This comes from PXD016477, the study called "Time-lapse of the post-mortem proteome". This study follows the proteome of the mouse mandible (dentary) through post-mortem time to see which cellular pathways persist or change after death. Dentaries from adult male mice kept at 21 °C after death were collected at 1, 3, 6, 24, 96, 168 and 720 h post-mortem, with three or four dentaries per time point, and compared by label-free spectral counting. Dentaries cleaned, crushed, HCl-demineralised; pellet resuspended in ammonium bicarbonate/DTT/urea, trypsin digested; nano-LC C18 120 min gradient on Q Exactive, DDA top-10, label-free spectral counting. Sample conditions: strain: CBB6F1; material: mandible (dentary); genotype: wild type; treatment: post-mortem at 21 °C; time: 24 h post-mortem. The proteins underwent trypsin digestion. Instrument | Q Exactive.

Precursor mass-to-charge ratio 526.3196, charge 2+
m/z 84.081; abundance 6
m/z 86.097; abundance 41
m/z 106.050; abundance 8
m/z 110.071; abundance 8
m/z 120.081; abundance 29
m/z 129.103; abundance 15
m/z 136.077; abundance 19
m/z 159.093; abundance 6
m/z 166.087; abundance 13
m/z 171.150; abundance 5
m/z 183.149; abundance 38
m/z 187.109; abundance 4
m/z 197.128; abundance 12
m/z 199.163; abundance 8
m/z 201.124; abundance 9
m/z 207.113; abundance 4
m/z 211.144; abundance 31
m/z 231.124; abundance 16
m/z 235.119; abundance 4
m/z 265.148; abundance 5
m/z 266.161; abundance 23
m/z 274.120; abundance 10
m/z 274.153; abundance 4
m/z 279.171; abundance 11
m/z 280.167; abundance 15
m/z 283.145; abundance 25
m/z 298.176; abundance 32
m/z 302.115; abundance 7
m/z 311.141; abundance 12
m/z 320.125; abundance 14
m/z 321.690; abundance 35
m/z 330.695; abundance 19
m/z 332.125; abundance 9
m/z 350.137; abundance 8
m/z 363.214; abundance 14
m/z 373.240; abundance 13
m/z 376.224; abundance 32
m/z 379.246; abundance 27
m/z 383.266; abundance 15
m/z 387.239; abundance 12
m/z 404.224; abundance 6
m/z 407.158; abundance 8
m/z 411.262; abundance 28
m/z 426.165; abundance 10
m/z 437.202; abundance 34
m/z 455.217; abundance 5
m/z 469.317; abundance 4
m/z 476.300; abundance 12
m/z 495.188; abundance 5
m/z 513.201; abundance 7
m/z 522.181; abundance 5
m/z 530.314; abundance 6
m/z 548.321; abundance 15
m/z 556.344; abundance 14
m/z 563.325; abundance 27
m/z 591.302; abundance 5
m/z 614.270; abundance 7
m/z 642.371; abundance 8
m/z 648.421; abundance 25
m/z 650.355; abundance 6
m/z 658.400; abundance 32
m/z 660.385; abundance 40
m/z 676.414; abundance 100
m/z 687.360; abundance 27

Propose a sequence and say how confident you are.
KHPSLIPLF (prob. 0.99)

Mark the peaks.
  676.414 b6+
  86.097 immonium L/I
  298.176 internal-PSL
  376.224 y3+
  658.400 b6-H2O+
  120.081 immonium F
  411.262 internal-PSLI
  563.325 b5+
  648.421 a6+
  266.161 b2+
  280.167 internal-PSL-H2O
  363.214 b3+
  166.087 y1+
  387.239 b7++
  279.171 y2+
  110.071 immonium H
  84.081 immonium K-NH3

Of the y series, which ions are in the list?
y1, y2 and y3.

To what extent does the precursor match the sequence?
That is an error of +1.9 ppm, since the calculated m/z is 526.3186.

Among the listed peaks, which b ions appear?
b2, b3, b5, b6 and b7.

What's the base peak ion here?
The signal at m/z 676.414 corresponds to b6+, namely the first 6 residues (KHPSLI), charge 1+.